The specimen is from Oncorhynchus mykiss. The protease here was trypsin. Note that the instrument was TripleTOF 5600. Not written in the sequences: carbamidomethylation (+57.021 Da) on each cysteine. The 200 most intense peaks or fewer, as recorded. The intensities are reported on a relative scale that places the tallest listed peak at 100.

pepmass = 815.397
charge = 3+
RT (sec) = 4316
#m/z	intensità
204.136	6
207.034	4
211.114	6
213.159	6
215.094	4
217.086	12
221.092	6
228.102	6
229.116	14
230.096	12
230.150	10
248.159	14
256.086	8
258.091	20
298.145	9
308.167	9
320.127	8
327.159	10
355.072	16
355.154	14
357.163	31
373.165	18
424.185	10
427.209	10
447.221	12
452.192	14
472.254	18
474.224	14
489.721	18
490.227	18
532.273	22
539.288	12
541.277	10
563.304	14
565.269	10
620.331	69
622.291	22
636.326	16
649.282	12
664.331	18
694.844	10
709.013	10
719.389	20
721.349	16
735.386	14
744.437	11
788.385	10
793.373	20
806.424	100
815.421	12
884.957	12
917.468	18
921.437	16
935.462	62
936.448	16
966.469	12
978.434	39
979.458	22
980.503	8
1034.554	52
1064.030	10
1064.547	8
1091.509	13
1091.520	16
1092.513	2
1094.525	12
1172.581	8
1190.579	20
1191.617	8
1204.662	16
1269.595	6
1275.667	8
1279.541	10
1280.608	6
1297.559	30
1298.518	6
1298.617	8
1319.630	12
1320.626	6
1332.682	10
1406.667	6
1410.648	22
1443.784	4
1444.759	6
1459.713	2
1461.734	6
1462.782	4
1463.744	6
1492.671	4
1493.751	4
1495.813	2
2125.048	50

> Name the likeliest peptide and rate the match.
DGFPCVLGHEGAGIVESVGSEVTK, confident

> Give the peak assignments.
806.424 is y8, 620.331 is y6, 935.462 is y9, 2125.048 is y21, 1297.559 is b13, 1410.648 is b14, 258.091 is int. PC, 719.389 is y7, 917.468 is y9-18, 248.159 is y2, 229.116 is int. VE, 563.304 is y5, 884.957 is y18^2, 230.096 is int. PC-28, 649.282 is b13^2, 1332.682 is y14, 230.150 is y2-18, 1279.541 is b13-18, 1275.667 is y13, 320.127 is b3, 213.159 is int. VL, 1461.734 is y15

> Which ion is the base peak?
Ion: y8. m/z: 806.424. Corresponds to the last 8 residues (SVGSEVTK), charge 1+.

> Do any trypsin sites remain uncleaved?
It has none.